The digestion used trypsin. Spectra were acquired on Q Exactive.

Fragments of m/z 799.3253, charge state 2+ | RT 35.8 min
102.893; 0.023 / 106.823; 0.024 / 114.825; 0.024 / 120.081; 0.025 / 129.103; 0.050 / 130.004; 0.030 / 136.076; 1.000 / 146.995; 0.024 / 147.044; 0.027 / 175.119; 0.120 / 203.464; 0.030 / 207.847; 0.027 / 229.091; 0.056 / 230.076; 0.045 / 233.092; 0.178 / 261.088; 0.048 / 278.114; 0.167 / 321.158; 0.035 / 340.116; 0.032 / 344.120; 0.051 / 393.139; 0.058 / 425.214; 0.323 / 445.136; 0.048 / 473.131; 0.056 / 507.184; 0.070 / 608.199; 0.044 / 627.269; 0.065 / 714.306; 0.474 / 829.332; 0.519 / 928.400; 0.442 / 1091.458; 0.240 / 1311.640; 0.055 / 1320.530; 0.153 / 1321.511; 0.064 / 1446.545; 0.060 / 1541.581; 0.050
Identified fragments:
136.08 → imm. Y
829.33 → y_7
714.31 → y_6
928.40 → y_8
425.21 → y_3
1091.46 → y_9
278.11 → b_2
1320.53 → y_11
175.12 → y_1
507.18 → b_4
627.27 → y_5
393.14 → NDY internal
229.09 → NN internal
344.12 → NND internal
261.09 → b_2-NH3
230.08 → ND internal
321.16 → y_2-NH3
ID: YNNDYVDSSDSYR, probability 98%
Molecular formula: C67H92N18O28
Calculated mass: 1596.6328 Da
Precursor error: +2.0 ppm
Bond coverage: 8 of 12
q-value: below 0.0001
Protein: Site-specific DNA-methyltransferase (FUT82_12495, A0AAE6IV25)
Position in protein: 167-179
Order taken from the database: Y1-N2, N3-D4, S9-D10, S11-Y12